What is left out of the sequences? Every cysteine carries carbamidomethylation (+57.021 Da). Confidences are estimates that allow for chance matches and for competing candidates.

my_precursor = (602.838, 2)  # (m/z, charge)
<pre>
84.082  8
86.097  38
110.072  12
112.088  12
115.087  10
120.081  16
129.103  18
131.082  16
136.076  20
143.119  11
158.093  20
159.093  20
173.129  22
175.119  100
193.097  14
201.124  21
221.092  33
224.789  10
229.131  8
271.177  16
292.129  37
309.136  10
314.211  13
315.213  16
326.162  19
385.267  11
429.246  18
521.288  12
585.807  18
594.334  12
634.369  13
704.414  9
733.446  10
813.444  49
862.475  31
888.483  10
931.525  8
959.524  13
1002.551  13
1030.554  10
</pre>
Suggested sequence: WREVLGFAAR (90%)
Modifications: none | Elemental formula: C56H85N17O13 | Calculated mass: 1203.6513 Da | Backbone bonds with an ion: 7 of 9 | Neutral mass: 1203.661 Da
Labelled peaks: y1 at 175.119, y5 at 521.288, y6 at 634.369, y7 at 733.446, y8 at 862.475, b7 at 888.483, b8 at 959.524, b9 at 1030.554, y1-NH3 at 158.093, y2-NH3 at 229.131, b2-NH3 at 326.162, a8 at 931.525, precursor-NH3++ at 594.334, immonium L/I at 86.097, immonium R-NH3 at 112.088, immonium F at 120.081, immonium W at 159.093

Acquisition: Sample origin: Streptomyces peucetius subsp. caesius. The digesting enzyme was trypsin. Setup: Q Exactive HF, HCD.